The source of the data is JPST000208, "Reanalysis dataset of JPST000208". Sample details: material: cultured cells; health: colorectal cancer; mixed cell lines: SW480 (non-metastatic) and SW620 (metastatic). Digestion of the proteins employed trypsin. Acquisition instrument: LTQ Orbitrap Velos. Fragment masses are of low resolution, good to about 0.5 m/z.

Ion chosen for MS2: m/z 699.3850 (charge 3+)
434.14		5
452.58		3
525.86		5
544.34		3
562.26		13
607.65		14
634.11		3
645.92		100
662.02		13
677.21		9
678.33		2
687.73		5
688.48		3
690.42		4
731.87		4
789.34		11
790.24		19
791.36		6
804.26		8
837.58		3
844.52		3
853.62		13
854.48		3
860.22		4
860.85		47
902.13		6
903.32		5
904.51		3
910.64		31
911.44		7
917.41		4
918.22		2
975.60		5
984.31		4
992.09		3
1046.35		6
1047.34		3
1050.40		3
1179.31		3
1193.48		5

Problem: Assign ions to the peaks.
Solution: 434.14: y4; 562.26: y5; 677.21: y6; 790.24: y7; 1050.40: y9; 525.86: y9^2; 731.87: y13^2; 789.34: y14^2; 853.62: y15^2; 910.64: y16^2; 992.09: y17^2; 662.02: y17^3; 634.11: b5; 804.26: b7; 917.41: b8; 1046.35: b9; 1193.48: b10; 975.60: b17^2; 607.65: b16^3 or y16^3; 678.33: y6+i; 791.36: y7+i; 918.22: b8+i; 1047.34: b9+i

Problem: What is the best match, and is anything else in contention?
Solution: LYNKDAVIEFLLDKSAEK 0.99